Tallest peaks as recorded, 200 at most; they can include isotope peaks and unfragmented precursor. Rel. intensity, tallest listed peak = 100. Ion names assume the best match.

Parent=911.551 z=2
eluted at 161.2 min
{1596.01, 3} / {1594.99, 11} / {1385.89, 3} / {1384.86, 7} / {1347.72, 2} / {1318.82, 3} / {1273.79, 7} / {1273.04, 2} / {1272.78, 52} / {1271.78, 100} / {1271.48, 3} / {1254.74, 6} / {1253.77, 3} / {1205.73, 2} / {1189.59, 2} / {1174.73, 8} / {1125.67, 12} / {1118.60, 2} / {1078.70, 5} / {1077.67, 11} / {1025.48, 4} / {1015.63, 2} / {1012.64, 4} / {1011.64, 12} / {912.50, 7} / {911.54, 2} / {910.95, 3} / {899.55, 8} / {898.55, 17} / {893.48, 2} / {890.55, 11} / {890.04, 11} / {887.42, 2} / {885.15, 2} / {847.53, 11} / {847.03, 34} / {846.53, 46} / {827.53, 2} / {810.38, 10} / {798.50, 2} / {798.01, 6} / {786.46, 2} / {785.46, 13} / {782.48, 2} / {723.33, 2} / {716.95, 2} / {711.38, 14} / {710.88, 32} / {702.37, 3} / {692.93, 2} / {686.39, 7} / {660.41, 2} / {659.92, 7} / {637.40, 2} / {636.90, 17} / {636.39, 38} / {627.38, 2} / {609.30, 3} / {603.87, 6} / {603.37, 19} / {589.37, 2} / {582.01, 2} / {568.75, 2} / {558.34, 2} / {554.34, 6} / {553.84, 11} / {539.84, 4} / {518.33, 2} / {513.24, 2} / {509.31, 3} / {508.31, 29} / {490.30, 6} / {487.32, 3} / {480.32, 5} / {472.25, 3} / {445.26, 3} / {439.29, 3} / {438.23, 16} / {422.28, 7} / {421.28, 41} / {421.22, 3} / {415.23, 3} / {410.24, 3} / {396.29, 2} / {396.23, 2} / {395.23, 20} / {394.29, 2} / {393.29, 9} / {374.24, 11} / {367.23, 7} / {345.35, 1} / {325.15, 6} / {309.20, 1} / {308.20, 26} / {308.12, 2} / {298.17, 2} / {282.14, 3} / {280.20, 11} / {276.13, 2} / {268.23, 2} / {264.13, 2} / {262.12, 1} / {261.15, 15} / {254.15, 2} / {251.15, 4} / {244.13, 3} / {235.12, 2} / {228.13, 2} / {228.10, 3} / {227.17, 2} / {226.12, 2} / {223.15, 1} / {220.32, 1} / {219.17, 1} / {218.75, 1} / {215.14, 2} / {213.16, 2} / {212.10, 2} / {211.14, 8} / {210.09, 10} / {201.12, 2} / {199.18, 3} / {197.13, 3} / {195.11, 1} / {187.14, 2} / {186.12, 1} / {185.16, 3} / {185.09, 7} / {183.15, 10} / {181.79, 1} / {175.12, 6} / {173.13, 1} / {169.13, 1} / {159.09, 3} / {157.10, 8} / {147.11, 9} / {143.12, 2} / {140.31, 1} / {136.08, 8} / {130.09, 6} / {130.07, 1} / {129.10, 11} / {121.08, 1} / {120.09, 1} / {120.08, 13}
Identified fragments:
* 147.11 = y1
* 261.15 = y2
* 374.24 = y3
* 487.32 = y4
* 827.53 = y7
* 1077.67 = y9
* 1174.73 = y10
* 1271.78 = y11
* 636.39 = y11++
* 1384.86 = y12
* 692.93 = y12++
* 1594.99 = y14
* 798.01 = y14++
* 846.53 = y15++
* 228.10 = b2
* 325.15 = b3
* 438.23 = b4
* 129.10 = y1-H2O
* 130.09 = y1-NH3
* 244.13 = y2-NH3
* 1254.74 = y11-NH3
* 210.09 = b2-H2O
* 410.24 = a4
* 308.20 = int PPI
* 421.28 = int PPIL
* 445.26 = int LPPH
* 518.33 = int PPILP
* 558.34 = int PPHLL
* 686.39 = int PPHLLQ
* 309.20 = int PPI isotope
* 422.28 = int PPIL isotope
* 636.90 = y11++ isotope
* 637.40 = y11++ 2nd isotope
* 798.50 = y14++ isotope
* 847.03 = y15++ isotope
* 847.53 = y15++ 2nd isotope
* 1272.78 = y11 isotope
* 1273.79 = y11 2nd isotope
* 1596.01 = y14 isotope
Assignment: [Carbamyl]-SPPILPPHLLQVILNK
ID confidence: confident
Modifications: carbamylation on the N-terminus
Chemical formula: C86H144N22O21
Explained intensity: 52%
From protein: 5'-AMP-activated protein kinase subunit beta-2 (PRKAB2, O43741)
Observed mass: 1821.087 Da

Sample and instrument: Biological source: Homo sapiens. HEK293 protein digest; peptides focused on 7 cm IPG strips (pH 3-10 linear or other gradients), strips cut into pieces, peptides eluted and analysed by LC-MS/MS on a Q Exactive. Experimental condition: run type: fraction series; strain: HEK293; material: cells; dose: 1 mg peptide; fraction: 06. The digest was prepared with trypsin. Fragmentation by HCD.